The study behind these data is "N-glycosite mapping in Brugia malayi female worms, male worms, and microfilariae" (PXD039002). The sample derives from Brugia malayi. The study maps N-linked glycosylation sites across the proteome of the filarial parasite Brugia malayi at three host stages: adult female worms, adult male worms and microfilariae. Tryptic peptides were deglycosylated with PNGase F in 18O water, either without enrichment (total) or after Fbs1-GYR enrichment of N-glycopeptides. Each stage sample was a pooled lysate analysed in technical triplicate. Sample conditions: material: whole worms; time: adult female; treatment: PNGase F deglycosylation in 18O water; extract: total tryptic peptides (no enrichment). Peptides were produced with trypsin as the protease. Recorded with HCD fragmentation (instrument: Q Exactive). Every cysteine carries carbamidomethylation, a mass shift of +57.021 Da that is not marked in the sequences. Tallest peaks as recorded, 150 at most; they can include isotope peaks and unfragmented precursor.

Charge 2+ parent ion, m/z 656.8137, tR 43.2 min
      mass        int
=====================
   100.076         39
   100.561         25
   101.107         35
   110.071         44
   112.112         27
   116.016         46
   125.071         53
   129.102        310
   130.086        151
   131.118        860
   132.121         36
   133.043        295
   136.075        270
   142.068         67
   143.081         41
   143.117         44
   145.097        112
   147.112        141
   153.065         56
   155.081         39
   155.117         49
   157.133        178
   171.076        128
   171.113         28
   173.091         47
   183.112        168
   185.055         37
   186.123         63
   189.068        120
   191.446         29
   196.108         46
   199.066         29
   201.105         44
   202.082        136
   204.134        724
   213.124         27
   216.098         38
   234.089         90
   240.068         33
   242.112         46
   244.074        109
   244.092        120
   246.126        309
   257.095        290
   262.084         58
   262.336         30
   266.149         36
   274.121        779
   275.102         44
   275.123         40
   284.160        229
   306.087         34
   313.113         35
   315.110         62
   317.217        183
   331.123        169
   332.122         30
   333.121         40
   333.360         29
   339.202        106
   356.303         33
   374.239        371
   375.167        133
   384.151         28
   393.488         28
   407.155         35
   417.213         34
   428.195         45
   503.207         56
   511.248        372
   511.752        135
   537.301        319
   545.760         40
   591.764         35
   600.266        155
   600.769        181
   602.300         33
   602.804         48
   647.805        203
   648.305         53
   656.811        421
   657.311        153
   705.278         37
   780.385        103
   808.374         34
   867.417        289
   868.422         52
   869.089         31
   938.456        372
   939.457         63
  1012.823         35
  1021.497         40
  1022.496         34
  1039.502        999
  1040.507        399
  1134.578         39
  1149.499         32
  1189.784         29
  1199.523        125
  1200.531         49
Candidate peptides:
1) ICTASNEYGIGK (99%)
Modified residues: only the fixed ones
Elemental formula: C55H89N15O20S
Intensity explained: 72%
Bonds covered: 10 of 11
Observed mass: 1311.613 Da
Residues the ladder does not order: N6-E7
Marked peaks: imm(K) (101.107), y1-H2O (129.102), y1-NH3 (130.086), imm(C(cam)) (133.043), imm(Y) (136.075), internal GI-CO (143.117), internal TA-CO (145.097), y1 (147.112), internal TA-H2O (155.081), internal GI (171.113), internal TA (173.091), y2-H2O (186.123), internal SN (202.082), y2 (204.134), internal NE-CO (216.098), internal CT-CO (234.089), internal CT-H2O (244.074), internal NE (244.092), a2 (246.126), internal CT (262.084), b2 (274.121), b2 isotope (275.123), internal SNE-H2O (313.113), internal CTA-H2O (315.110), y3 (317.217), internal SNE (331.123), internal CTA (333.121), y4 (374.239), b3 (375.167), internal NEY (407.155), b4-H2O (428.195), y10-H2O^2+ (511.248), y10-H2O^2+ isotope (511.752), y5 (537.301), y11^2+ (600.266), y11^2+ isotope (600.769), precursor-H2O^2+ (647.805), precursor-H2O^2+ isotope (648.305), precursor^2+ (656.811), precursor^2+ isotope (657.311), y7 (780.385), y8 (867.417), y8 isotope (868.422), y9 (938.456), y9 isotope (939.457), y10-H2O (1021.497), y10-H2O isotope (1022.496), y10 (1039.502), y10 isotope (1040.507), y11 (1199.523), y11 isotope (1200.531)